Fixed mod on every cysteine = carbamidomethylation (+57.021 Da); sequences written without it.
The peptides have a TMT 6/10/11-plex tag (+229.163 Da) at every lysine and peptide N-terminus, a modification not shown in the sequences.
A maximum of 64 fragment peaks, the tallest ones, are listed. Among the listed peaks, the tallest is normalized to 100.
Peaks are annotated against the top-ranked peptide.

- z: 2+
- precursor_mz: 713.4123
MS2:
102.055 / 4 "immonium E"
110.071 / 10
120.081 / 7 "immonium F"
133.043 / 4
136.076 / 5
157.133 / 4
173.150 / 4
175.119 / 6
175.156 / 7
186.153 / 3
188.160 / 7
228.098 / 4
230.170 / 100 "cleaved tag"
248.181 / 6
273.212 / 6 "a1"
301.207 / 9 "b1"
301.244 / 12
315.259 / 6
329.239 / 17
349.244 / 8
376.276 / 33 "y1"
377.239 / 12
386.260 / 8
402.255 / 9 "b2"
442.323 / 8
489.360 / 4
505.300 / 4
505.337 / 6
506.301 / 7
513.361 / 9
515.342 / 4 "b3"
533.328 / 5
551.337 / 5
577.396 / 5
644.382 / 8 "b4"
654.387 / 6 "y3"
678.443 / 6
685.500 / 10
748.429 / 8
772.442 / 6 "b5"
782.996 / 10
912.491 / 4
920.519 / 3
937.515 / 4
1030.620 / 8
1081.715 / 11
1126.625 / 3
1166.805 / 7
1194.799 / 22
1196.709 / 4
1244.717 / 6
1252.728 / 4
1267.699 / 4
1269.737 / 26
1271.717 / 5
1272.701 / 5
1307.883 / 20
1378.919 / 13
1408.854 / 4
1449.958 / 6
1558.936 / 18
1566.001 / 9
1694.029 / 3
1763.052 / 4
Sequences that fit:
1) ATIEQFMK 0.90
PTMs: only the fixed ones
Neutral mass: 1424.810 Da
Stretches of unproven order: F6-M7

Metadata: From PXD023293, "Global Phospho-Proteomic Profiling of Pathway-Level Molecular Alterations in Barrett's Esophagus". Derived from Homo sapiens. The sample: material: esophageal biopsy; multiplexed: Barrett's esophagus, paired adjacent normal and non-Barrett's control biopsies. Digestion protease: trypsin. The measurements were made on Q Exactive HF-X. Where isotope peaks gave a fragment's charge, it was converted to its singly charged m/z.